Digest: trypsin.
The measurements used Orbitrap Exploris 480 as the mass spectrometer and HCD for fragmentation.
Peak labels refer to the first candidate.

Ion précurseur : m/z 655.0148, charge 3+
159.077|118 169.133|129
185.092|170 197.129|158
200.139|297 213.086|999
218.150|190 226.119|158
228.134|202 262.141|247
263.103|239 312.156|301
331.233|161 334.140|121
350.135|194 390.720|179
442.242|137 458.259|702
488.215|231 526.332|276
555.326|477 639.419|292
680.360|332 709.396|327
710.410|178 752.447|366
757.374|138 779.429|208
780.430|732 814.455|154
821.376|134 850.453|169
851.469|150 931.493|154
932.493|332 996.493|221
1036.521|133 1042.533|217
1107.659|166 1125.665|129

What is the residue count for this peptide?
The peptide has 19 residues.

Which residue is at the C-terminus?
Lysine, written K.

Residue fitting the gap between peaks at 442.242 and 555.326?
The peaks are 113.084 apart, matching leucine or isoleucine (L/I) with residue mass 113.084.

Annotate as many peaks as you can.
y(2)-H2O 200.14
y(2) 218.15
int(PGA) 226.12
y(3) 331.23
int(AFD) 334.14
int(DAY) 350.14
b(8) 2+ 390.72
b(4) 442.24
int(PGAFD) 488.22
b(5) 555.33
y(6) 680.36
b(7) 709.40
y(7) 779.43
b(8) 780.43
y(8) 850.45
y(18) 2+ 932.49
y(10) 1036.52
b(10) 1042.53

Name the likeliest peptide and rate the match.
VRGELPGAFDAAVDAYIAK
How sure: secure

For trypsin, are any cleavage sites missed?
Yes: after R2 (1 in all).

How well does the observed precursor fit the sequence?
With a calculated m/z of 655.0143, the error comes to +0.8 ppm.